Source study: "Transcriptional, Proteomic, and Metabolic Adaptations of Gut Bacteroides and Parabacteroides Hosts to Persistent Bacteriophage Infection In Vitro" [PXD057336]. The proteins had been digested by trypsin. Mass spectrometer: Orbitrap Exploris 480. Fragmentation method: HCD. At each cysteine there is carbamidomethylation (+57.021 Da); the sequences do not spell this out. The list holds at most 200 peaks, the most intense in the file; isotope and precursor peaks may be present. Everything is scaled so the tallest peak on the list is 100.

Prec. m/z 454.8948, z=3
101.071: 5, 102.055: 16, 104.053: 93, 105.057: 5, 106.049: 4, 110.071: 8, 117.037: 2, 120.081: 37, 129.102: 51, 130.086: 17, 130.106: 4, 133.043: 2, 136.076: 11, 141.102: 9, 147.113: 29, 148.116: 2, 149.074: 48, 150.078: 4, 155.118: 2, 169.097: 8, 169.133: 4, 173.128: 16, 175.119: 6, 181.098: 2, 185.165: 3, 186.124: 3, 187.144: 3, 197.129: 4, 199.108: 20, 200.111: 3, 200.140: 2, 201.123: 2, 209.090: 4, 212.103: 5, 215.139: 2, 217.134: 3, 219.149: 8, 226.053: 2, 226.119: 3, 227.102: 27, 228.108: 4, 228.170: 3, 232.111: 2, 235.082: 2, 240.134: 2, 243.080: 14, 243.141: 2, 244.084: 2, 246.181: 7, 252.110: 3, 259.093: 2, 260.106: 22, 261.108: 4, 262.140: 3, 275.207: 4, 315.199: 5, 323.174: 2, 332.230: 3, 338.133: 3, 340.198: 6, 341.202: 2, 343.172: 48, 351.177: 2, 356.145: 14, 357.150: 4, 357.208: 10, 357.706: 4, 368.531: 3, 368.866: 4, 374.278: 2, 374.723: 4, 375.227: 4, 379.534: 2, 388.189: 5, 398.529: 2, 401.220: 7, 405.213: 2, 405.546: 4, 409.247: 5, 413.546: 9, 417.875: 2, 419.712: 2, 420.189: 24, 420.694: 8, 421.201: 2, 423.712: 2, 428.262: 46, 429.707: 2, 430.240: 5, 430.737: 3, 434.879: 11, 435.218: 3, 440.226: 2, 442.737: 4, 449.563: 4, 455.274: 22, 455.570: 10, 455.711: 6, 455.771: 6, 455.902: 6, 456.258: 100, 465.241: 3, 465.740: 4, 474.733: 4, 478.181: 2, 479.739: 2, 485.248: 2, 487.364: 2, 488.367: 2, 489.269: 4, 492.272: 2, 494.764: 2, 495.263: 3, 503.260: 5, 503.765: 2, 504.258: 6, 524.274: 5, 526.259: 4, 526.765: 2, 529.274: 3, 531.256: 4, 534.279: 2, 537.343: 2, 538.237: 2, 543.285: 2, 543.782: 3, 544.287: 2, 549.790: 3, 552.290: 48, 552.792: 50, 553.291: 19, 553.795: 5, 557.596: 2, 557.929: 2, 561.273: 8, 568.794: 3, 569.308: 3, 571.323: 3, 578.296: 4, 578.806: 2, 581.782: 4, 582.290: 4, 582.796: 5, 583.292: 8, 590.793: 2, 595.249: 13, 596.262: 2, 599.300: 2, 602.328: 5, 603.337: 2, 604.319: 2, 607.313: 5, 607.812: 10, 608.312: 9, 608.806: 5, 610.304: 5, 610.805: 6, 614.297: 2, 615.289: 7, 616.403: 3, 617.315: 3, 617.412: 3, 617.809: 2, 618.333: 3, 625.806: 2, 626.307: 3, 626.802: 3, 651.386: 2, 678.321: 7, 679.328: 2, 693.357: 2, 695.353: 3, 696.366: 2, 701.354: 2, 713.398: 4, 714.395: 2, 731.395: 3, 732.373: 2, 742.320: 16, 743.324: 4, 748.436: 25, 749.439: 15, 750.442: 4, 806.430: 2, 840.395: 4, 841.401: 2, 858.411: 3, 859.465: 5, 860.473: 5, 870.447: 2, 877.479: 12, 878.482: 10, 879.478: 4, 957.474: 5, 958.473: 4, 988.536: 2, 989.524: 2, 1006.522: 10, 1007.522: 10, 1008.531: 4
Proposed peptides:
#1 MQPEEPNKYVK [very strong, 99%]
Modified residues: none
Theoretical neutral mass: 1361.6649 Da
Cleavages seen: 9 of 10
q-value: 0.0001
Observed mass: 1361.663 Da
Peak labels: 104.053 M immonium, 129.102 y_1-18, 552.792 y_9^2 isotope, 552.290 y_9^2, 147.113 y_1, 748.436 y_6, 260.106 b_2, 553.291 y_9^2 2nd isotope, 130.086 y_1-17, 102.055 E immonium, 749.439 y_6 isotope, 356.145 internal PEE, 243.080 b_2-17, 877.479 y_7, 136.076 Y immonium, 607.812 y_10-17^2, 878.482 y_7 isotope, 1006.522 y_8, 1007.522 y_8 isotope, 608.312 y_10-17^2 isotope, 246.181 y_2, 340.198 internal PNK, 859.465 y_7-18, 105.057 M immonium isotope, 860.473 y_7-18 isotope, 101.071 Q immonium, 602.328 internal PNKYV, 553.795 y_9^2 3rd isotope, 503.260 internal PNKY, 409.247 y_3, 430.240 y_7-18^2, 607.313 y_10-18^2, 357.150 internal PEE isotope, 750.442 y_6 2nd isotope, 1008.531 y_8 2nd isotope, 130.106 y_1-18 isotope, 879.478 y_7 2nd isotope, 374.723 y_6^2, 261.108 b_2 isotope, 430.737 y_7-18^2 isotope, 543.782 y_9-17^2, 338.133 internal PEE-18, 228.170 y_2-18, 368.531 y_9^3, 244.084 b_2-17 isotope, 543.285 y_9-18^2, 603.337 internal PNKYV isotope, 148.116 y_1 isotope, 651.386 y_5, 537.343 y_4, 341.202 internal PNK isotope, 544.287 y_9-17^2 isotope, 494.764 y_8-18^2, 232.111 a_2